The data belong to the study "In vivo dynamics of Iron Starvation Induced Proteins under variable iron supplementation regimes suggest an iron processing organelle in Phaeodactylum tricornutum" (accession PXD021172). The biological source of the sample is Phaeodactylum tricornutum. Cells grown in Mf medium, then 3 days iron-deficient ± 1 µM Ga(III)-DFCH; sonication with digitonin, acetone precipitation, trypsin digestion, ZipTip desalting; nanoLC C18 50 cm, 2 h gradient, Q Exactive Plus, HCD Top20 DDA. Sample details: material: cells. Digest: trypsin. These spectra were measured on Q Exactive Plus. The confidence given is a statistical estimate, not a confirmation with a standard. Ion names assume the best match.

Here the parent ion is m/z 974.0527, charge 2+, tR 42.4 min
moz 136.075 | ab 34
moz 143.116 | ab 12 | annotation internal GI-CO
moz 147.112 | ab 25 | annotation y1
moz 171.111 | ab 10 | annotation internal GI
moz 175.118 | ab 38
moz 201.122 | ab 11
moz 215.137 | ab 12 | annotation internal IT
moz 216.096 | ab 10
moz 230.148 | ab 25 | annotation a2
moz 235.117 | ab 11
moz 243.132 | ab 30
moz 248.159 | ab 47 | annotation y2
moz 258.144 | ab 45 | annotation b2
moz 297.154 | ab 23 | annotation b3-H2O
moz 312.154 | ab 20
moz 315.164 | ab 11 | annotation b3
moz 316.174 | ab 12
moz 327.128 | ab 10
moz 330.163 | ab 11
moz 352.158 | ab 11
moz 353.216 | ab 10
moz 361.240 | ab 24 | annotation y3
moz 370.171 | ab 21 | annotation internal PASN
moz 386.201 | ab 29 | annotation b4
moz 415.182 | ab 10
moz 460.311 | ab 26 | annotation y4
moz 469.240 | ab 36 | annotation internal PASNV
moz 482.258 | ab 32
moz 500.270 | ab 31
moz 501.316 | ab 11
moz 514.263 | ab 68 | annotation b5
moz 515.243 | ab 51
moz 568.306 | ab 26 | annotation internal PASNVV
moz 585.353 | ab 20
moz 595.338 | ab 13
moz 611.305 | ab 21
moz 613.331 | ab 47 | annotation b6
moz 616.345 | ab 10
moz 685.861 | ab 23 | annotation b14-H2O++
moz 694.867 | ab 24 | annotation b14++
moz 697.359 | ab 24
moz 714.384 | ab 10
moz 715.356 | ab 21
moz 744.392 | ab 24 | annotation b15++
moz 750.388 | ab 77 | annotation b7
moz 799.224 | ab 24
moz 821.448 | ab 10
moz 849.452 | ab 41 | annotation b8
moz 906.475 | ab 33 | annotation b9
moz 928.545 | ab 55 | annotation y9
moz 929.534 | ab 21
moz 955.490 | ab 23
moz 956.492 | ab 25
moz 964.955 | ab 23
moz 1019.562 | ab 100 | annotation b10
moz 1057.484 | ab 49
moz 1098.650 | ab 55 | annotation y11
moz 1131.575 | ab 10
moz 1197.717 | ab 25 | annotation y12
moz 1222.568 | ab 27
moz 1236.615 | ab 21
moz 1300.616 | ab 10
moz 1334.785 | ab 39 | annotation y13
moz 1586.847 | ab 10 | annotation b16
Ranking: {"[Carbamidomethyl]-VTGAQVHVGIPASNVVITK": "fair"}
Observed mass: 1946.091 Da